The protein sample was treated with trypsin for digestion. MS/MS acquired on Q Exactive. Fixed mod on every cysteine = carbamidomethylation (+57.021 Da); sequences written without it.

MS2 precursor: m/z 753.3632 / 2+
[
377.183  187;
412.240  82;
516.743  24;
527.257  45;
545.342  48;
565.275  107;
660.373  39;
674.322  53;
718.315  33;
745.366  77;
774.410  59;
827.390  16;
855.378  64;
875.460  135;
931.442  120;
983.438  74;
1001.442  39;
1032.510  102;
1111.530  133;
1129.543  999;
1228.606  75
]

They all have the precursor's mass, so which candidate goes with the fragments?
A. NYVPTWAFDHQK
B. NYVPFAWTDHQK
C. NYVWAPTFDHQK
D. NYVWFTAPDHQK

Choice A (NYVPTWAFDHQK).

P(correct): 99%
Peaks accounted for:
ion	m/z
y9	1129.543
b3	377.183
y9-18	1111.530
y7	931.442
y9^2	565.275
y8	1032.510
y6	745.366
y10	1228.606
y5	674.322
y4	527.257
int PTWAFD	718.315
y8^2	516.743